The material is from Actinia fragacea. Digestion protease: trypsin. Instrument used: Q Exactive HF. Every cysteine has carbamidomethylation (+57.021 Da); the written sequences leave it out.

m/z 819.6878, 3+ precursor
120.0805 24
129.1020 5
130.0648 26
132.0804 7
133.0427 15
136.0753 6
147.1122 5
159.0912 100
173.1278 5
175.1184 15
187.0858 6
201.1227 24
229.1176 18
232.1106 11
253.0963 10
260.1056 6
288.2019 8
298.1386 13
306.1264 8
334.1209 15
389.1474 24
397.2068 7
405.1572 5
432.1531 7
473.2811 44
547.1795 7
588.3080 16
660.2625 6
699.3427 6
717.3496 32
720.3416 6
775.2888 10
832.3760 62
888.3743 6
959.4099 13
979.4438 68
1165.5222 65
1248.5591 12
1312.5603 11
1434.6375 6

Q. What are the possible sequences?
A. VECVGDDIAWM(ox)WFDEDGQLR (prob. 99%)

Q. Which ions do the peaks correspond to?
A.
imm(W)	159.09
y8	979.44
y9	1165.52
y7	832.38
y4	473.28
y6	717.35
imm(F)	120.08
a2	201.12
b3	389.15
b2	229.12
y5	588.31
internal-WM(ox)	334.12
imm(C(cam))	133.04
y1	175.12
b9	959.41
y10-64	1248.56
internal-CV-28	232.11
y10	1312.56
b7	775.29
y2	288.20
internal-WM(ox)-28	306.13
internal-CVGD	432.15
y6-18	699.34
internal-CV	260.11
y11-64	1434.64
b8	888.37
b6	660.26
internal-AWM(ox)	405.16

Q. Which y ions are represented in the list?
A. y1, y2, y4, y5, y6, y7, y8, y9 and y10.